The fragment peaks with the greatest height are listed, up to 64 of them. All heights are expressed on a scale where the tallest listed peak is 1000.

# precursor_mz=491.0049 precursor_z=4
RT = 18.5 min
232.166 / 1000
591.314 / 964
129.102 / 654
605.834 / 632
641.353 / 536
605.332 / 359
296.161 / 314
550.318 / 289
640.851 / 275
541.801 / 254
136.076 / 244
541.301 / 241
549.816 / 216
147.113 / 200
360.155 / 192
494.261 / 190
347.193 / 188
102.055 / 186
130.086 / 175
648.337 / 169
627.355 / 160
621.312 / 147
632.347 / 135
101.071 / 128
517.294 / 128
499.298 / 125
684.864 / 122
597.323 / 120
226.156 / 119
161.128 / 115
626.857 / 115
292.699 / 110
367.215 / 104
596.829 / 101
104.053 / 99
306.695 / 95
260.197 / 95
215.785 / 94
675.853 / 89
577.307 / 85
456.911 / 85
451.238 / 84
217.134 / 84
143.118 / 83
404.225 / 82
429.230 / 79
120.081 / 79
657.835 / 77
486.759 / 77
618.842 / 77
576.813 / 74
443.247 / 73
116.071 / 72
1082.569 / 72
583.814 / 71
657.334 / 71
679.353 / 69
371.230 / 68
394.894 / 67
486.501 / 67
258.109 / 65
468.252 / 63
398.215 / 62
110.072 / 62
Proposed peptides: {"VDRKLAEKDEEMEQIK": "90%"}
Modified residues: none
Formula: C82H141N23O30S
Calculated mass: 1959.9935 Da
Precursor mass error: -1.6 ppm
Backbone bonds with an ion: 7 of 15
Measured neutral mass: 1959.990 Da
Order taken from the database: D2-K4, A6-E11, E13-Q14
Marked peaks: 101.071 -> imm Q | 102.055 -> imm E | 104.053 -> imm M | 129.102 -> y1-H2O | 130.086 -> y1-NH3 | 147.113 -> y1 | 260.197 -> y2 | 306.695 -> b5++ | 371.230 -> y3-NH3 | 398.215 -> b7-NH3++ | 486.501 -> precursor-H2O++++ | 499.298 -> b4 | 517.294 -> y4 | 583.814 -> b10-H2O++ | 621.312 -> y15+++ | 648.337 -> y5 | 657.334 -> b11++ | 657.835 -> b11++ isotope

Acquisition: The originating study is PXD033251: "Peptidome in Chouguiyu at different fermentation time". Taxon: Siniperca chuatsi. The experiment did not involve protease digestion of the sample. Measured on Q Exactive HF (HCD).